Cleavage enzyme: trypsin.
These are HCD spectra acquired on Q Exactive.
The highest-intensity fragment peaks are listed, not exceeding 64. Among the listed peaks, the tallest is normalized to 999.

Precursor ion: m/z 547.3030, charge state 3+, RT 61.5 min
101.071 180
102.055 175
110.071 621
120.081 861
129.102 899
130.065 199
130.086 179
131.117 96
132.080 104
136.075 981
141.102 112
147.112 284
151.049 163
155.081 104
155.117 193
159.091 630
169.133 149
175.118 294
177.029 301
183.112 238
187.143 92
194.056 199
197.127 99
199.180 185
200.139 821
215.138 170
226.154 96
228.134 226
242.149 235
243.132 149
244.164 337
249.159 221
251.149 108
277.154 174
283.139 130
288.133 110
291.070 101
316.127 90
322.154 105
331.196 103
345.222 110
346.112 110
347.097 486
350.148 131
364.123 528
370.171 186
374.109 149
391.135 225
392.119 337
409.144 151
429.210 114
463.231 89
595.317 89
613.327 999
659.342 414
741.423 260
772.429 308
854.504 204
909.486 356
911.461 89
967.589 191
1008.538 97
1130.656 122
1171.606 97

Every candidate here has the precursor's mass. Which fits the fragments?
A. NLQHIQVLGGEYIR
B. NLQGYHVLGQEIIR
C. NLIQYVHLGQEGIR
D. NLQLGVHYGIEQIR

C: NLIQYVHLGQEGIR.

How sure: 99%
Fragment annotation:
imm(Q)	101.071
imm(E)	102.055
imm(H)	110.071
imm(Y)	136.075
y1	175.118
a2	200.139
b2	228.134
y3	345.222
y6	659.342
y7	772.429
y8	909.486
y10	1171.606